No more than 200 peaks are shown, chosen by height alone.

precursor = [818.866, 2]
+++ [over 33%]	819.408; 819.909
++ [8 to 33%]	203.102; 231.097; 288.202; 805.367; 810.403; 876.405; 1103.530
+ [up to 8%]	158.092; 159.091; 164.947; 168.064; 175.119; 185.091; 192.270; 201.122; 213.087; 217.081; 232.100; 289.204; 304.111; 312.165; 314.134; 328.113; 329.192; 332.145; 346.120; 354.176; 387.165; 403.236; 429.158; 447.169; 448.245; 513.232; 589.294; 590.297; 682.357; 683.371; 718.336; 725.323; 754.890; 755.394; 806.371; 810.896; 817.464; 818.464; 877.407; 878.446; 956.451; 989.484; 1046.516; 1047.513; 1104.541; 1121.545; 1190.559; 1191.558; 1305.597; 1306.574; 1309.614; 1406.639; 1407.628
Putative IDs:
1) TETDSGGLASEGEDIR	0.99
Cleavages seen: 12 of 15 | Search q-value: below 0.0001 | Source protein: ADP-ribose pyrophosphatase (trgB, Q5LS50) | Location: 317-332 | Taxon: Ruegeria pomeroyi
Fragment assignments:
y1-NH3	158.092
y1	175.119
a2	203.102
b2-H2O	213.087
TD internal	217.081
b2	231.097
b2 M+1	232.100
y2	288.202
y2 M+1	289.204
TDS internal	304.111
b3-H2O	314.134
b3	332.145
b4-H2O	429.158
b4	447.169
y5	589.294
y5 M+1	590.297
y6	718.336
y7	805.367
y7 M+1	806.371
y8	876.405
y8 M+1	877.407
y9	989.484
y10	1046.516
y10 M+1	1047.513
y11	1103.530
y11 M+1	1104.541
y12	1190.559
y12 M+1	1191.558
y13	1305.597
y14	1406.639

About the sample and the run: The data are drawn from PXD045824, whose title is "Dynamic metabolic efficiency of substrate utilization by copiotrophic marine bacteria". Species listed for the study: Alteromonas macleodii and Ruegeria pomeroyi DSS-3. Sample details: strain: DSS-3; material: cells; medium: acetate. Peptides were produced with trypsin as the protease. The experiment used Orbitrap Fusion as its mass spectrometer.